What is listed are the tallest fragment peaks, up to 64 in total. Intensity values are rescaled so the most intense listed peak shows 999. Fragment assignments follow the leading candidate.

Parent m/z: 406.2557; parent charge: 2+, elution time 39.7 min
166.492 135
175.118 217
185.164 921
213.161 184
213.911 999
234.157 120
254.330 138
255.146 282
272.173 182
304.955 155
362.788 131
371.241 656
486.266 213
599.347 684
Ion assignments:
a2: 185.164
y5: 599.347
y3: 371.241
y2-NH3: 255.146
y1: 175.118
y4: 486.266
b2: 213.161
y2: 272.173
Best hit: LVLDVPR
Chance of being right: 99%
Also possible: nothing close
Elemental formula: C37H66N10O10; Error: +0.6 ppm; Share of listed intensity explained: 67%; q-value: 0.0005; Protein: Mycocerosate synthase (mas, A0ABD4Q2W2); Organism: Mycobacterium tuberculosis; Measured neutral mass: 810.497 Da; Residues the ladder does not order: L1-V2

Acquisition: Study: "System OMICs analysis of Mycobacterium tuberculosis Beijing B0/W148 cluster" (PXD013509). Source species: Mycobacterium tuberculosis. The digesting enzyme was trypsin. Run on Q Exactive.